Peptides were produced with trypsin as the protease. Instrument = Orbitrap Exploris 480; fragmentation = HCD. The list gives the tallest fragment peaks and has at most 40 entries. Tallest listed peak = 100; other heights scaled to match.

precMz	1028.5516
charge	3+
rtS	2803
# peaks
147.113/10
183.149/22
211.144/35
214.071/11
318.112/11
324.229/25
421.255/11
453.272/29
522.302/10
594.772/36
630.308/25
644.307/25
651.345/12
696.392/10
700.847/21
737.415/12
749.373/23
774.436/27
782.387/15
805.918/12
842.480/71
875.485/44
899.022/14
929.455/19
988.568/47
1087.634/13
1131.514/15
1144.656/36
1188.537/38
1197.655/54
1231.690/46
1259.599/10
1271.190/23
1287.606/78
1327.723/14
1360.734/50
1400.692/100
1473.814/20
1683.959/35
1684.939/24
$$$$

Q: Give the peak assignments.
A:
- 147.11: y1
- 183.15: int LP-CO
- 211.14: int LP
- 324.23: int LPL
- 421.26: b4
- 453.27: int PLIE
- 522.30: b5
- 594.77: b11(2+)
- 644.31: b12(2+)
- 651.35: b6
- 700.85: b13(2+)
- 737.42: y14(2+)
- 749.37: b14(2+)
- 774.44: y7
- 782.39: b7
- 805.92: b15(2+)
- 842.48: y16(2+)
- 875.49: y8
- 899.02: y17(2+)
- 929.46: b8
- 988.57: y9
- 1087.63: y10
- 1131.51: b10
- 1144.66: y11
- 1188.54: b11
- 1231.69: y12
- 1287.61: b12
- 1360.73: y13
- 1400.69: b13
- 1473.81: y14
- 1683.96: y16

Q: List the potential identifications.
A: LGIHTEMFSDGVLPLIESGVITGEDKVVK
Posterior probability: 99%
Could also be: none in contention

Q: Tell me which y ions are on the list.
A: y1, y7, y8, y9, y10, y11, y12, y13, y14, y16 and y17.

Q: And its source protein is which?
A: Acetyl-CoA hydrolase/transferase (Celly_2056, F0REA3, Cellulophaga lytica), residues 225 to 253.